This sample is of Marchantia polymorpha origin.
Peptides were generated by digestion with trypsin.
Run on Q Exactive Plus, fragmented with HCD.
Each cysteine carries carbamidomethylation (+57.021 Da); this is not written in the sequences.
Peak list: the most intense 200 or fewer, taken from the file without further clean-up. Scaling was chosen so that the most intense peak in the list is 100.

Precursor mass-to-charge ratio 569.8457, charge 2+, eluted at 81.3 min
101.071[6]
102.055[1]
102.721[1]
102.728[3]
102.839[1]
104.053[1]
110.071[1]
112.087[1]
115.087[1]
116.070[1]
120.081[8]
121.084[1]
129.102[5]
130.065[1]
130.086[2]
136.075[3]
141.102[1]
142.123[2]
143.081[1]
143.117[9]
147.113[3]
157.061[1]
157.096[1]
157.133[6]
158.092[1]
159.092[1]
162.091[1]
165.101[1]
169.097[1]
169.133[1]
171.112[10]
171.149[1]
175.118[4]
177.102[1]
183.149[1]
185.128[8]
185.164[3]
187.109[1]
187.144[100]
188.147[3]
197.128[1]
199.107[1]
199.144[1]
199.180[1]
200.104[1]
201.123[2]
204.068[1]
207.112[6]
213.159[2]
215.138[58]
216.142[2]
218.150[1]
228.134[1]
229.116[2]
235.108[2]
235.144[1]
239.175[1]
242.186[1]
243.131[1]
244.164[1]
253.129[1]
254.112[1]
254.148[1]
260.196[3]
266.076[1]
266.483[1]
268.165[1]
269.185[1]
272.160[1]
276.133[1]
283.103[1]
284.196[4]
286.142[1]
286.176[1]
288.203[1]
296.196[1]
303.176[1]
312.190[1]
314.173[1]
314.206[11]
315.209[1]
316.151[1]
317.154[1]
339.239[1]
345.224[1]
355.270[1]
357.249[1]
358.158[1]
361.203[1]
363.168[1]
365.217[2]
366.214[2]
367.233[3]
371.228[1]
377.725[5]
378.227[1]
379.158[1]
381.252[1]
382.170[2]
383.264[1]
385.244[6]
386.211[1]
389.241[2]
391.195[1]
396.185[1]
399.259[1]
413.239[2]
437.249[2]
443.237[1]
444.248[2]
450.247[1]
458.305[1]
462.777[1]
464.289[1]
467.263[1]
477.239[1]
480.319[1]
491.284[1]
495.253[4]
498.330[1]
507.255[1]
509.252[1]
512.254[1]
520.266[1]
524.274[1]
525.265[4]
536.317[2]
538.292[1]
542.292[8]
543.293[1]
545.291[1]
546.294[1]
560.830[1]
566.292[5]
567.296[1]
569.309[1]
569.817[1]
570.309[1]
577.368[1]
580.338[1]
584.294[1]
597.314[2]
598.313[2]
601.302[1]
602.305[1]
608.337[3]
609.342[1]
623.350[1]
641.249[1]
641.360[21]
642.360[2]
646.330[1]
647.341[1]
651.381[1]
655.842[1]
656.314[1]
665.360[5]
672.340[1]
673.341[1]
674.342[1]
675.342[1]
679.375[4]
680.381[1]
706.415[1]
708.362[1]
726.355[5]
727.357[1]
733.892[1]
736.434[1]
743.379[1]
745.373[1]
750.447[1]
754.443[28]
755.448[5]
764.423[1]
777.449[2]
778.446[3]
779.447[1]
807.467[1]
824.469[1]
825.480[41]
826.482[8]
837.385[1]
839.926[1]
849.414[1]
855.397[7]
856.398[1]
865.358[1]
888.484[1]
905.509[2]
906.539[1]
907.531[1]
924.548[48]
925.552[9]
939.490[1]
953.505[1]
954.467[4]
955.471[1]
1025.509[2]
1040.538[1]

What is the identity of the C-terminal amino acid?
K = lysine.

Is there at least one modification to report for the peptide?
Yes. To be listed: oxidation on H7.

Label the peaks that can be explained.
147.11 [y1] | 260.20 [y2] | 389.24 [y3] | 542.29 [y4] | 641.36 [y5] | 754.44 [y6] | 377.73 [y6++] | 825.48 [y7] | 413.24 [y7++] | 924.55 [y8] | 462.78 [y8++] | 215.14 [b2] | 314.21 [b3] | 385.24 [b4] | 498.33 [b5] | 750.45 [b7] | 129.10 [y1-H2O] | 130.09 [y1-NH3] | 242.19 [y2-H2O] | 371.23 [y3-H2O] | 525.27 [y4-NH3] | 623.35 [y5-H2O] | 736.43 [y6-H2O] | 807.47 [y7-H2O] | 906.54 [y8-H2O] | 197.13 [b2-H2O] | 296.20 [b3-H2O] | 367.23 [b4-H2O] | 480.32 [b5-H2O] | 187.14 [a2] | 357.25 [a4] | 143.12 [VA-CO internal] | 157.13 [AL-CO internal] | 171.11 [VA internal] | 185.13 [AL internal] | 185.16 [IV-CO internal] | 213.16 [IV internal] | 243.13 [EL internal] | 253.13 [VH[Oxidation] internal] | 283.10 [H[Oxidation]E internal] | 284.20 [IVA internal] | 366.21 [LVH[Oxidation] internal] | 382.17 [VH[Oxidation]E internal] | 383.26 [VALV internal] | 396.19 [H[Oxidation]EL internal] | 437.25 [ALVH[Oxidation] internal] | 495.25 [LVH[Oxidation]E internal] | 102.06 [imm(E)] | 110.07 [imm(H)] | 188.15 [a2 13C] | 216.14 [b2 13C] | 315.21 [b3 13C] | 378.23 [y6++ 13C] | 543.29 [y4 13C] | 642.36 [y5 13C] | 755.45 [y6 13C] | 826.48 [y7 13C] | 925.55 [y8 13C]

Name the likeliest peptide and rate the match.
1. TIVALVH[Oxidation]ELK | 90%

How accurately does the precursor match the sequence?
The theoretical value, m/z 569.8452, yields a relative error of +1.0 ppm.

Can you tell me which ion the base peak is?
The ion a2 accounts for m/z 187.144: the first 2 residues (TI), charge 1+, minus CO.

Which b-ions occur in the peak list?
b2, b3, b4, b5 and b7.